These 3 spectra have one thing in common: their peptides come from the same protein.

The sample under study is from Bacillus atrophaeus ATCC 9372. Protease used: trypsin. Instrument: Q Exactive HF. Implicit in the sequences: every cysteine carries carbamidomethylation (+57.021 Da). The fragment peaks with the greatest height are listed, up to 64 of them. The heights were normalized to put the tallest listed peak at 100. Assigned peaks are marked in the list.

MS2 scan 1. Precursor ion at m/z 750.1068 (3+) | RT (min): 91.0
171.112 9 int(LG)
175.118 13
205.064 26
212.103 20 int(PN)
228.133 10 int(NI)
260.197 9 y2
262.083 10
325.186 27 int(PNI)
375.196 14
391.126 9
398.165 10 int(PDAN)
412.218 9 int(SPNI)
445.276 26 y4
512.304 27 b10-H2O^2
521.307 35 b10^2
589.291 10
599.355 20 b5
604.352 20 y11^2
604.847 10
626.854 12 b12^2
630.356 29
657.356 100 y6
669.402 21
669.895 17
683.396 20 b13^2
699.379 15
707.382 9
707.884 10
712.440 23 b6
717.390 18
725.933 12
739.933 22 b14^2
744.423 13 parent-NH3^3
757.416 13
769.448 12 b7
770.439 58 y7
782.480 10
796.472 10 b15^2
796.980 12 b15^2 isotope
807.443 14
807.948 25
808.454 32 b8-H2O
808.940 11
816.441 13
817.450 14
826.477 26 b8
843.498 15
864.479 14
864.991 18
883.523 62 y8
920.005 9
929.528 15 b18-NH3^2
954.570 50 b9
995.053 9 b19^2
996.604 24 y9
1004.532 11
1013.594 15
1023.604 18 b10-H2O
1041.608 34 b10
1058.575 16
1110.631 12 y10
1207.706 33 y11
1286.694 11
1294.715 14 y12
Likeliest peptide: RVTLELGGKSPNIILPDANLK
How sure: very high, 99%
Looks chimeric with: M(+15.99)GGEQITVQNLEIVKVDAER (3+), giving y1 175.118, b2 205.064, b3 262.083, y3 375.196, b4 391.126, y5 589.291, y6 717.390

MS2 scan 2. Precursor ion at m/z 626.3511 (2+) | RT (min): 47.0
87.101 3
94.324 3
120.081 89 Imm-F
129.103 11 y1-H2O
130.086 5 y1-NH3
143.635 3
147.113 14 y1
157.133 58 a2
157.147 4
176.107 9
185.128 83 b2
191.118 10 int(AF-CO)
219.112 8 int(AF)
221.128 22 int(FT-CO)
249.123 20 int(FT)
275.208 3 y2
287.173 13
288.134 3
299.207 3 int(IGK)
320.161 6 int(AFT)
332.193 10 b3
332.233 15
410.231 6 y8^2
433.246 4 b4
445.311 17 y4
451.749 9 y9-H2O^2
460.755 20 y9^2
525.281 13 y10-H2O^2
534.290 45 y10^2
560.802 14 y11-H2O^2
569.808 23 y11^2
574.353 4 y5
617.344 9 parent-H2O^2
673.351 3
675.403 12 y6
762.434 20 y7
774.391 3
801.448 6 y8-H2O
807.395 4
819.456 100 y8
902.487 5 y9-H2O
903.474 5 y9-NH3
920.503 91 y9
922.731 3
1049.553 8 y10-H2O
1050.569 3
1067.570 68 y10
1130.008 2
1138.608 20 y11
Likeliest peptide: IAFTGSTEIGKK
How sure: very high, 99%

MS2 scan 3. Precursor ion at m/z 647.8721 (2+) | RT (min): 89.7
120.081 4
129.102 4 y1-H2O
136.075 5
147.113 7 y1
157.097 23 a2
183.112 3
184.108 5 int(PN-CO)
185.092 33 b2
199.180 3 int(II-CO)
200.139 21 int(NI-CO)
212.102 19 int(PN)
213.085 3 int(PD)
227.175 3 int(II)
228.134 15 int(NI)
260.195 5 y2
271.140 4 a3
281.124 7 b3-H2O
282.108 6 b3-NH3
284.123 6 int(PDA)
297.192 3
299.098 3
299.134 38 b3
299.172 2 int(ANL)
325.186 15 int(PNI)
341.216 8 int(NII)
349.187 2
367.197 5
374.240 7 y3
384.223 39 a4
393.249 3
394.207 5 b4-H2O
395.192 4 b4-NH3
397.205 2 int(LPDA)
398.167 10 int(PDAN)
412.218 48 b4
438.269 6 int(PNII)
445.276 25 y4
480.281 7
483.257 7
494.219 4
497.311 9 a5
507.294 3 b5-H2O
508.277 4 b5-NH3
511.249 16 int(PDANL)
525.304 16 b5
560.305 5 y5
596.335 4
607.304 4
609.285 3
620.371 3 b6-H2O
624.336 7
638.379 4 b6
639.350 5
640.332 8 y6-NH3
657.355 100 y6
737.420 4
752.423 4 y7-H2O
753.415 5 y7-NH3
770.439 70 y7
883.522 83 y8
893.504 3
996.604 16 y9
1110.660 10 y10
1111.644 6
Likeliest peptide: SPNIILPDANLK
How sure: very high, 99%

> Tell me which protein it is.
Aldehyde dehydrogenase (BATR1942_08325, A0ABM5LXD2).

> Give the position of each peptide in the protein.
IAFTGSTEIGKK (240-251), RVTLELGGKSPNIILPDANLK (262-282), SPNIILPDANLK (271-282).

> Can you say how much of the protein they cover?
Residues covered: 33; residues in the protein: 495; coverage: 7%.